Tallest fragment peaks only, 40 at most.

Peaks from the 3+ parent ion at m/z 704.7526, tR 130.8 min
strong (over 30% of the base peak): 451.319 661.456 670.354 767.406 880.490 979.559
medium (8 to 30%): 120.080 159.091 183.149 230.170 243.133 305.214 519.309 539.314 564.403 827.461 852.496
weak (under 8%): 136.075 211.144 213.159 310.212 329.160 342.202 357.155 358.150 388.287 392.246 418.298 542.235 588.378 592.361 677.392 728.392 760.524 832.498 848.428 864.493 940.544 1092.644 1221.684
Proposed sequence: [TMTpro]-SFMPIVLEMVPLK[TMTpro]
Conf.: very high, 99%
Error: -1.1 ppm
Bonds covered: 12 of 12
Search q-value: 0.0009
Observed mass: 2111.236 Da
Termini: one end was not made by the enzyme
Residues whose order the peaks leave open: none
Peak annotations: {"y1": 451.32, "y2": 564.40, "y3": 661.46, "y4": 760.52, "b1": 392.25, "b2": 539.31, "b3": 670.35, "b4": 767.41, "b5": 880.49, "b6": 979.56, "b7": 1092.64, "b8": 1221.68, "y12-NH3++": 852.50, "int. PI-CO": 183.15, "int. PI": 211.14, "int. IV": 213.16, "int. LE": 243.13, "int. PIV": 310.21, "int. VLE": 342.20, "immonium F": 120.08, "tag ion": 305.21}

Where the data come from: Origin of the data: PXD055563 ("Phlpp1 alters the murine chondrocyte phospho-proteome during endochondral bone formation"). The specimen is from Mus musculus. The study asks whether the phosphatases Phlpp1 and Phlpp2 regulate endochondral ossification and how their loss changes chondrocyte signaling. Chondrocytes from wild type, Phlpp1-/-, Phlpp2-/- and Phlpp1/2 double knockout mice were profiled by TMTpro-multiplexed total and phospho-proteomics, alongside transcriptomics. The sample: material: chondrocytes; extract: total protein (unenriched); fraction: 01. Protease for the digest: trypsin. Data acquired on Orbitrap Fusion Lumos.